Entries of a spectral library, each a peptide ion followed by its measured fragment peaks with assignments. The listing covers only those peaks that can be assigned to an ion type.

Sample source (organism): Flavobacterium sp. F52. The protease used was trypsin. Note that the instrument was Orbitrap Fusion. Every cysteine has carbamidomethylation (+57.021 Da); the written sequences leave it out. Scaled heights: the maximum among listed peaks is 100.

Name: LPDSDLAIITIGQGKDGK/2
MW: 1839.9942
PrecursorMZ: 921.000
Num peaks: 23
413.21 10 b4
504.28 19 y5
510.22 19 b5-H2O
528.23 45 b5
599.26 25 internal-PDSDLA
613.32 10 a6
614.32 12 y6-H2O
641.31 45 b6
689.36 71 y7
712.35 100 b7
797.44 9 a8
802.44 44 y8
825.43 69 b8
847.95 13 b17++
855.46 9 y17-H2O++
864.46 68 y17++
864.96 90 y17++ 13C
903.49 84 y9
911.99 52 parent-H2O++
938.52 27 b9
1016.57 44 y10
1200.69 16 y12
1201.69 17 y12 13C
Reliability: 0.99